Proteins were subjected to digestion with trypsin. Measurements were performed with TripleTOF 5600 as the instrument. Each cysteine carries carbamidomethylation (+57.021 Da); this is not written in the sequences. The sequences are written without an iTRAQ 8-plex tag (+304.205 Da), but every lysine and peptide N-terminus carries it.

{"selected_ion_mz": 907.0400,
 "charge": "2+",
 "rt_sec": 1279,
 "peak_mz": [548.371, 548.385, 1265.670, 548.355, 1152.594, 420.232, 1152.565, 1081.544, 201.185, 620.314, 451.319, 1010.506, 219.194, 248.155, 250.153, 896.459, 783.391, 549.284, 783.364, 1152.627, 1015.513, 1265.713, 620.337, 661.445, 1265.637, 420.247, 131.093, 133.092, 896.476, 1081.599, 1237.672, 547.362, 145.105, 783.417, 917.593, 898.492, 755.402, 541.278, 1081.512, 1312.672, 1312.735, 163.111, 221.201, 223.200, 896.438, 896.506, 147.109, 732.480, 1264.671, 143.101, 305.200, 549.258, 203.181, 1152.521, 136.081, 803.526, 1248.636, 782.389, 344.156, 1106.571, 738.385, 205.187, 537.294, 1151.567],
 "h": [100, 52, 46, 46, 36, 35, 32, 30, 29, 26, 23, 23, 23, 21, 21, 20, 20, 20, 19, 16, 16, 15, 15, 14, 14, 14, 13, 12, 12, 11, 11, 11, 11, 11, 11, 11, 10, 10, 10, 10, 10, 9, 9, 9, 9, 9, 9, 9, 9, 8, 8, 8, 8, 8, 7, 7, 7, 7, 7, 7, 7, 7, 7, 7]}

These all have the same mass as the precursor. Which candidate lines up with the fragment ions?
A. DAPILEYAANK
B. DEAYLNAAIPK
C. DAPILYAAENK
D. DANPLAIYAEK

B (DEAYLNAAIPK).

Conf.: confident, 99%
Annotation: 420.232 (b1) | 451.319 (y1) | 548.371 (y2) | 549.284 (b2) | 620.314 (b3) | 661.445 (y3) | 732.480 (y4) | 783.391 (b4) | 803.526 (y5) | 896.459 (b5) | 898.492 (parent-NH3²⁺) | 1010.506 (b6) | 1081.544 (b7) | 1152.594 (b8) | 1237.672 (a9) | 1248.636 (b9-NH3) | 1265.670 (b9)